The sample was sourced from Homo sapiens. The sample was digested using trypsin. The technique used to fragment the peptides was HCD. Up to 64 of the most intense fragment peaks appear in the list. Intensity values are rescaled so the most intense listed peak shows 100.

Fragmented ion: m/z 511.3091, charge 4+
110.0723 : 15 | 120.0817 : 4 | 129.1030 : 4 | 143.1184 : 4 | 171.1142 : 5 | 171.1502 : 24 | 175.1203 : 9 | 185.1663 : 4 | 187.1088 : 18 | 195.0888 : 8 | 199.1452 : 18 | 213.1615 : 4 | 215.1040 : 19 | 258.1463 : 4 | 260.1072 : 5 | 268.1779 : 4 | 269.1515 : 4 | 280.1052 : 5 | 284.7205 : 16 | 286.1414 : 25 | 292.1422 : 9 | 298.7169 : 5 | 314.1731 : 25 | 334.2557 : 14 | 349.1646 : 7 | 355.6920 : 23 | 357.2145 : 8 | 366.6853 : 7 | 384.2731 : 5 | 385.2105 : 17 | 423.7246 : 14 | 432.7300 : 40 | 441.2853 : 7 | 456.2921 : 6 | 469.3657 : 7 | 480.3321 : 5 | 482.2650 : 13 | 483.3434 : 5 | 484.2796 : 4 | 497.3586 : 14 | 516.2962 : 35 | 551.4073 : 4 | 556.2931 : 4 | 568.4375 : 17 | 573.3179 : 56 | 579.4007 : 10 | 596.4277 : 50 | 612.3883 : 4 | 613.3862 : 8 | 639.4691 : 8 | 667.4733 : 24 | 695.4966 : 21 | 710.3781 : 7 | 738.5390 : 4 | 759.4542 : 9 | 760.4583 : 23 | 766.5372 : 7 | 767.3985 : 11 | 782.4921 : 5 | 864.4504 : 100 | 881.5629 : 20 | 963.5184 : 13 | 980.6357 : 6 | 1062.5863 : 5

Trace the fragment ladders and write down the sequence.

The uncharged mass of the precursor at m/z 511.3091 (4+) is 2041.207 Da.

y-ion ladder, read starting at the C-terminus, from H2O plus a proton (19.018):
y1 175.1203: +156.1025 = R
y 516.2962: +341.1759 = residues not identified by this step
y 573.3179: +57.0217 = G
y 710.3781: +137.0602 = H
y 767.3985: +57.0204 = G
y 864.4504: +97.0519 = P
y 963.5184: +99.0680 = V
y 1062.5863: +99.0679 = V
Remainder from the last y ion to MH+: 979.63 = residues not identified by this step

Series: b; read from: N-terminus; start: a proton (1.007):
b 384.2731: +383.2658 = residues not identified by this step
b 497.3586: +113.0855 = L/I
b 596.4277: +99.0691 = V
b 695.4966: +99.0689 = V
b 766.5372: +71.0406 = A
b 881.5629: +115.0257 = D
b 980.6357: +99.0728 = V

Combined: (383.2658 Da)LVVADVVVPGHG(341.1759 Da)R. These steps give only the mass of each gap. L is written for L/I.

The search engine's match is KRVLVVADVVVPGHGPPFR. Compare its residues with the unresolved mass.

383.2658 Da is KRV, whose residues add up to 383.264.
341.1759 Da is PPF, whose residues add up to 341.174.
The peptide's calculated mass is 2041.195 Da.

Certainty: 99%
Peak labels:
mz,ion
110.0723,immonium H
120.0817,immonium F
143.1184,int. VA-CO
171.1142,int. VA
171.1502,int. VV-CO
175.1203,y1+
185.1663,int. VL-CO
187.1088,int. DV-CO
195.0888,int. GH
199.1452,int. VV
213.1615,int. VL
215.1040,int. DV
268.1779,b2-NH3+
286.1414,int. VAD
292.1422,int. PGH
298.7169,b5++
314.1731,int. DVV
349.1646,int. PGHG
355.6920,y6++
384.2731,b3+
385.2105,int. VVAD
432.7300,y8++
441.2853,b8++
469.3657,a4+
480.3321,b4-NH3+
482.2650,y9++
497.3586,b4+
516.2962,y4+
556.2931,y5-NH3+
573.3179,y5+
579.4007,b5-NH3+
596.4277,b5+
695.4966,b6+
710.3781,y6+
738.5390,a7+
766.5372,b7+
767.3985,y7+
864.4504,y8+
881.5629,b8+
963.5184,y9+
980.6357,b9+
1062.5863,y10+